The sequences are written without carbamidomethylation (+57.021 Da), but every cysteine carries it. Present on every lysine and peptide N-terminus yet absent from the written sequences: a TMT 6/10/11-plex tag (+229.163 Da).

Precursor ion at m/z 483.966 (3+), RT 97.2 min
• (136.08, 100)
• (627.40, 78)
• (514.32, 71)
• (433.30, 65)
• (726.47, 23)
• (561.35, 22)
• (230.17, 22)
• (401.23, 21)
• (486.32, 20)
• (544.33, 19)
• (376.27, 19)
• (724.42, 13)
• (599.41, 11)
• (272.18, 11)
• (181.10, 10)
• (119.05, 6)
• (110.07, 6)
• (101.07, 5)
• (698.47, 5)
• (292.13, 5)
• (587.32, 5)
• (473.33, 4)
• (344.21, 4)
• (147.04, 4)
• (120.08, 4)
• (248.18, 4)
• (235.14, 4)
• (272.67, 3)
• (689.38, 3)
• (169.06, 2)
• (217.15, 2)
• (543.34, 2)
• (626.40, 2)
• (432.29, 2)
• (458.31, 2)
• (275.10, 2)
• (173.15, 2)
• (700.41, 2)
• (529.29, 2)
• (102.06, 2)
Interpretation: NGLLVYQGK (0.99)
Molecular formula: C61[13C]8H114N14[15N]2O17
Intensity explained: 87%
Bond coverage: 8 of 8
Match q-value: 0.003
From protein: NADH-cytochrome b5 reductase 3 (Cyb5r3, Q9DCN2)
Location: 146-154
Organism: Mus musculus
Order not fixed by the main ion series: none
Peak assignments:
• (136.08, 100) "imm. Y"
• (627.40, 78) "b4"
• (514.32, 71) "b3"
• (433.30, 65) "y2"
• (726.47, 23) "b5"
• (561.35, 22) "y3"
• (230.17, 22) "tag ion"
• (401.23, 21) "b2"
• (486.32, 20) "a3"
• (544.33, 19) "y3-17"
• (376.27, 19) "y1"
• (724.42, 13) "y4"
• (599.41, 11) "a4"
• (272.18, 11) "unassigned"
• (181.10, 10) "unassigned"
• (119.05, 6) "unassigned"
• (110.07, 6) "unassigned"
• (101.07, 5) "imm. Q"
• (698.47, 5) "a5"
• (292.13, 5) "internal YQ"
• (587.32, 5) "unassigned"
• (473.33, 4) "unassigned"
• (344.21, 4) "b1"
• (147.04, 4) "unassigned"
• (120.08, 4) "unassigned"
• (248.18, 4) "unassigned"
• (235.14, 4) "unassigned"
• (272.67, 3) "y3-17^2+"
• (689.38, 3) "unassigned"
• (169.06, 2) "unassigned"
• (217.15, 2) "y2^2+"
• (543.34, 2) "y3-18"
• (626.40, 2) "unassigned"
• (432.29, 2) "unassigned"
• (458.31, 2) "unassigned"
• (275.10, 2) "unassigned"
• (173.15, 2) "unassigned"
• (700.41, 2) "unassigned"
• (529.29, 2) "unassigned"
• (102.06, 2) "unassigned"

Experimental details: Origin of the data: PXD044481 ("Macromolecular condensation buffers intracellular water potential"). The sample material stems from Mus musculus. Primary mouse lung fibroblasts were adapted for two weeks to different temperatures and medium osmolarities to study proteome and phosphoproteome adaptation to changes in water potential. Ten samples (five conditions in duplicate) were TMT-labelled, pooled and fractionated. Sample conditions: material: primary lung fibroblasts; tmt channels: control, hypoosmotic, hyperosmotic, low temperature, high temperature (duplicates) mixed in one run. Digestion: trypsin. Note that the data were acquired on Q Exactive with HCD fragmentation.